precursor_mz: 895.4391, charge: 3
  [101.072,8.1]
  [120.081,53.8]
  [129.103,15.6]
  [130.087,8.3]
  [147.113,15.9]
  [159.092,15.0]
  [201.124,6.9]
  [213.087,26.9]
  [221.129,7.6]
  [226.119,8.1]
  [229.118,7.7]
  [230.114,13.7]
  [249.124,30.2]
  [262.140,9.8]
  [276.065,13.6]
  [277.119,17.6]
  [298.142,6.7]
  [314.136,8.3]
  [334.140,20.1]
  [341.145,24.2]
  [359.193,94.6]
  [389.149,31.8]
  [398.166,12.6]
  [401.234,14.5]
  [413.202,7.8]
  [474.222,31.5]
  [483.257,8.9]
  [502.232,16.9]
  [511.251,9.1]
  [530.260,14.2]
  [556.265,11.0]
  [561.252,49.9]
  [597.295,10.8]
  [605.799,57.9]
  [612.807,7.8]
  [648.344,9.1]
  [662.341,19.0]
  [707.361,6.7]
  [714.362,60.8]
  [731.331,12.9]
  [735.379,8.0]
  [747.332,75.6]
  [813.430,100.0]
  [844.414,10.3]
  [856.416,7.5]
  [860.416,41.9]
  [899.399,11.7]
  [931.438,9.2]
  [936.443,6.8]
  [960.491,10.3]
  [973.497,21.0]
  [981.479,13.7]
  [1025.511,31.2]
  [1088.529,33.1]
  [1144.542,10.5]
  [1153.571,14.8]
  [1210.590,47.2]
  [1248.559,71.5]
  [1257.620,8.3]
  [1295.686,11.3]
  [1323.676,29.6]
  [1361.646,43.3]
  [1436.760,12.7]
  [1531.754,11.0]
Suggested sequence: IMRPTDVPDQGLLC[Carbamidomethyl]DLLWSDPDK (very high, 99%)
PTMs: carbamidomethylation on C14
Precursor error: -1.2 ppm
Bond coverage: 17 of 22
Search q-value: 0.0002
Precursor neutral mass: 2683.295 Da
Stretches of unproven order: I1-R3, P4-D6, P8-D9
Annotation:
813.430	b7
359.193	y3
747.332	y6
1248.559	y10
714.362	b6
605.799	b11++
561.252	y5
1210.590	b11
1361.646	y11
860.416	y7
1088.529	y9
389.149	int LC[Carbamidomethyl]D
474.222	y4
1025.511	b9
1323.676	b12
213.087	int PD
341.145	int PDQ
973.497	y8
662.341	b12++
502.232	int LLC[Carbamidomethyl]D
147.113	y1
129.103	y1-H2O
159.092	W immonium
1153.571	b10
401.234	b3
276.065	int C[Carbamidomethyl]D
1436.760	b13
398.166	int PDQG
1295.686	a12
1531.754	y13
960.491	b17-H2O++
262.140	y2
511.251	int PDQGL
314.136	int PTD
130.087	y1-NH3
101.072	Q immonium
413.202	int PTDV
229.118	int DL
856.416	b15++
201.124	int DL-CO
936.443	y16++
Probably co-isolated: FEGAAAGNKPEAVEVTFADFDGVLYHISNPNGDK, charge 4, m/z 895.68; its peaks: b2 277.119, b3 334.140, y5 530.260, y7 731.331, y8 844.414, y9 981.479, y10 1144.542, y11 1257.620

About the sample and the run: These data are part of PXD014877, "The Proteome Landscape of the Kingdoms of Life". Conditions of this sample: organism: Gallus gallus; fraction: high-pH fraction 7. The peptides result from digestion with trypsin. These are HCD spectra acquired on Q Exactive.